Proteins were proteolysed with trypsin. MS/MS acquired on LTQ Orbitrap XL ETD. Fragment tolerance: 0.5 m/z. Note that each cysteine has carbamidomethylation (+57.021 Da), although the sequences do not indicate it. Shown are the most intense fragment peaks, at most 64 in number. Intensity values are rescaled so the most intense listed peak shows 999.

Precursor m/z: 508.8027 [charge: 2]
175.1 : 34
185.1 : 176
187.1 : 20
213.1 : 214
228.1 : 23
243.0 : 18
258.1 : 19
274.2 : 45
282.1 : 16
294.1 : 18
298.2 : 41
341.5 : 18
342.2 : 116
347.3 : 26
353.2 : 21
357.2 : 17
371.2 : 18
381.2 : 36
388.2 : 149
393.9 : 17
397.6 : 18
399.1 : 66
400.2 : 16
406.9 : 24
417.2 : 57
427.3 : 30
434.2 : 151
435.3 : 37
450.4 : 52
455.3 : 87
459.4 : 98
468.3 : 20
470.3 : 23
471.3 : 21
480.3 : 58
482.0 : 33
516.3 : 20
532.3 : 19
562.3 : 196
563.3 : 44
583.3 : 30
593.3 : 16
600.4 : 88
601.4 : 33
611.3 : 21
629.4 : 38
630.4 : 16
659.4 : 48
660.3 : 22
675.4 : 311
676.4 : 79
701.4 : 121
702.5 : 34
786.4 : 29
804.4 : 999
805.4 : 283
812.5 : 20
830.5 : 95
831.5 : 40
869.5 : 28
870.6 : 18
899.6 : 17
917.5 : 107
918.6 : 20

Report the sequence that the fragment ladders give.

Precursor m/z 508.8027 at 2+ works out to 1015.591 Da neutral mass.

The y ladder begins at 19.018 (water plus a proton) and is read from the C-terminus:
y(n) 347.3: +328.3 = a gap of unknown composition
y(n) 434.2: +86.9 = S
y(n) 562.3: +128.1 = K/Q
y(n) 675.4: +113.1 = L/I
y(n) 804.4: +129.0 = E
y(n) 917.5: +113.1 = L/I
MH+ minus the last y ion: 99.1 = V

b ladder, read from the N-terminal end, beginning with a proton (1.007):
b2 213.1: +212.1 = a gap, perhaps D + P, or L/I + V
b3 342.2: +129.1 = E
b4 455.3: +113.1 = L/I
b5 583.3: +128.0 = K/Q

So far the sequence reads VLEL(K/Q)S[gap 328.3], with masses in place of the unread parts. Leu and Ile weigh the same, so both are written L.

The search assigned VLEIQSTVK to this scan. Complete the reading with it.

328.3 Da is TVK, whose residues add up to 328.211.
Its calculated mass is 1015.591 Da, and the precursor gives 1015.591.

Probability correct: 99%
Fragment ions:
  804.4 y7+
  675.4 y6+
  805.4 y7+ isotope
  213.1 b2+
  562.3 y5+
  185.1 a2+
  434.2 y4+
  342.2 b3+
  917.5 y8+
  459.4 y8++
  455.3 b4+
  676.4 y6+ isotope
  417.2 y4-NH3+
  563.3 y5+ isotope
  435.3 y4+ isotope
  583.3 b5+
  786.4 y7-H2O+
  347.3 y3+
  228.1 y2-H2O+
  918.6 y8+ isotope